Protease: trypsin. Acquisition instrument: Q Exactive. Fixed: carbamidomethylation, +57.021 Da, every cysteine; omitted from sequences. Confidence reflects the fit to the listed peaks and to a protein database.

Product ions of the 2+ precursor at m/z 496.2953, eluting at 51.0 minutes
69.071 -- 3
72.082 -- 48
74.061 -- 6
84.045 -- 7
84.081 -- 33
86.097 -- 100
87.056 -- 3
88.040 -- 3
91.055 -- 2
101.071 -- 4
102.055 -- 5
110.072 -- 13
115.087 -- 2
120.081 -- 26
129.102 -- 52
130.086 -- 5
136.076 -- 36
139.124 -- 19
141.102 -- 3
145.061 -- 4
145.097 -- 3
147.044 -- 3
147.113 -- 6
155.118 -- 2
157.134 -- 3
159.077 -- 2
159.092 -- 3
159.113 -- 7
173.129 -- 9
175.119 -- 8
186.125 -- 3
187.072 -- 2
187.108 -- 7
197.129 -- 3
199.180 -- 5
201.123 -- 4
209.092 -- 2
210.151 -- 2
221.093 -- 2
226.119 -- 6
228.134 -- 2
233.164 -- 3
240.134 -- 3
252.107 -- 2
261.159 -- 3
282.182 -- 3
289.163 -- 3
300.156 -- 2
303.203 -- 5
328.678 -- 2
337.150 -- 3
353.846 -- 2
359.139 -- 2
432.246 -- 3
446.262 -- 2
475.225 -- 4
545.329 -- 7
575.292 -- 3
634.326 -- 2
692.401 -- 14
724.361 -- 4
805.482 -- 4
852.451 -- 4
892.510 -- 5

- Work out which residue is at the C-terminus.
  Residue: lysine (K).

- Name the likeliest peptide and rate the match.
  VSIFLEGVK (0.99)

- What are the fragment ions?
  147.113: y(1)
303.203: y(3)
432.246: y(4)
545.329: y(5)
692.401: y(6)
805.482: y(7)
892.510: y(8)
187.108: b(2)
129.102: y(1)-H2O
130.086: y(1)-NH3
282.182: b(3)-H2O
159.113: a(2)
159.077: int EG-CO
173.129: int SI-CO
187.072: int EG
201.123: int SI
233.164: int IF-CO
261.159: int IF
300.156: int LEG
72.082: V immonium
84.045: E-H2O immonium
84.081: K-NH3 immonium
86.097: L/I immonium
102.055: E immonium
120.081: F immonium